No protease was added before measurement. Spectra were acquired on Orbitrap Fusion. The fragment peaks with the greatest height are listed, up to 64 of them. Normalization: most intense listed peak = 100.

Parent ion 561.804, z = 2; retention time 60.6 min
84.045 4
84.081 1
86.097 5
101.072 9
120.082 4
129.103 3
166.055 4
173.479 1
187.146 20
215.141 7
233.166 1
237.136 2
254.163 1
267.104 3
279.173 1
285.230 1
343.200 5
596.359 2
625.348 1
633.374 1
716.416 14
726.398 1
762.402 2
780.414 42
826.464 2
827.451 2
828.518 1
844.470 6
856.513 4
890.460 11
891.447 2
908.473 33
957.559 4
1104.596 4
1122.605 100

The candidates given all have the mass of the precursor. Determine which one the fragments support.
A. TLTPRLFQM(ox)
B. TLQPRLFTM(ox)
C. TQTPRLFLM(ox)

B (TLQPRLFTM(ox)). Counting the matched b and y ions gives 4 for A, 9 for B and 3 for C.

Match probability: 0.99
Labelled peaks:
84.045	imm Q-NH3
86.097	imm L/I
101.072	imm Q
120.082	imm F
166.055	y1
187.146	a2
215.141	b2
254.163	int PR
267.104	y2
343.200	b3
596.359	b5
716.416	y6-CH4SO
762.402	y6-H2O
780.414	y6
828.518	a7
844.470	y7-CH4SO
856.513	b7
890.460	y7-H2O
891.447	y7-NH3
908.473	y7
957.559	b8
1122.605	p